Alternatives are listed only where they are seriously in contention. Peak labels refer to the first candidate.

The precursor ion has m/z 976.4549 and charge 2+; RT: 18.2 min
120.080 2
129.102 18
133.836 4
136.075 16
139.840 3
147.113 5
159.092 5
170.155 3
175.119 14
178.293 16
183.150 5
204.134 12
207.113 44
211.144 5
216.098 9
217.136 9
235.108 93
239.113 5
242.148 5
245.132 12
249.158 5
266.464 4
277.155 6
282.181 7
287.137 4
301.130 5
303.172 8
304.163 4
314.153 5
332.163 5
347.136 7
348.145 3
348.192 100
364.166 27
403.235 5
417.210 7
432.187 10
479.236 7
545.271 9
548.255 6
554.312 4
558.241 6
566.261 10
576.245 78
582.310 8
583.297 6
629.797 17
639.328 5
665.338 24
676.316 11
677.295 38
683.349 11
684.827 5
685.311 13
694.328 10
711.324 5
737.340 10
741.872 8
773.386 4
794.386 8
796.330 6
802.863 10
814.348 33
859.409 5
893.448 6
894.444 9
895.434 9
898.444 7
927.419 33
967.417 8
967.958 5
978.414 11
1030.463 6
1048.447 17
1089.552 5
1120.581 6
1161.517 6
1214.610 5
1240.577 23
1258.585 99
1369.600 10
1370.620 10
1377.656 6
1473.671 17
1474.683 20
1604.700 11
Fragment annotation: b3 at 348.192 | y11 at 1258.585 | b2 at 235.108 | y5 at 576.245 | a2 at 207.113 | y6 at 677.295 | y7 at 814.348 | y3 at 364.166 | y11-H2O at 1240.577 | y13 M+1 at 1474.683 | y1-H2O at 129.102 | y9 at 1048.447 | y13 at 1473.671 | y11 2+ at 629.797 | imm Y at 136.075 | y12-NH3 2+ at 685.311 | int. LM at 245.132 | y2 at 204.134 | int. PLAYHT at 683.349 | y14 at 1604.700 | b6-H2O at 676.316 | y14 2+ at 802.863 | b6 at 694.328 | y12-NH3 at 1369.600 | b5 at 566.261 | y13 2+ at 737.340 | int. LM-CO at 217.136 | int. SQ at 216.098 | y3-NH3 at 347.136 | b4 at 479.236 | int. PLA at 282.181 | y5-H2O at 558.241 | y7-H2O at 796.330 | b5-H2O at 548.255 | y10 at 1161.517 | int. YL at 277.155 | int. LMS-H2O at 314.153 | y15 2+ at 859.409 | int. LMS at 332.163 | int. YH at 301.130 | int. PL at 211.144 | y1 at 147.113 | int. HT at 239.113 | parent-NH3 2+ at 967.958 | y12-H2O 2+ at 684.827 | int. YL-CO at 249.158 | int. PL-CO at 183.150
Putative IDs:
  AYLMSQPLAYHTPDC[Carbamidomethyl]GK	99%
Calculated monoisotopic mass: 1950.8968 Da
Mass error: -0.8 ppm
Explained intensity: 75%
Bonds covered: 13 of 16
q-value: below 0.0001
Order not fixed by the main ion series: A1-Y2, A9-Y10, P13-D14

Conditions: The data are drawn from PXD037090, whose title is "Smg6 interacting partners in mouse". Derived from Mus musculus. Sample conditions: material: chromatoid body from testis; genotype: Smg6 germ-cell conditional knockout (Ngn3-Cre); extract: DDX4 immunoprecipitation (chromatoid body isolation). Proteins were cut into peptides with trypsin. Mass spectrometer: LTQ Orbitrap Elite. Fragmentation method: HCD.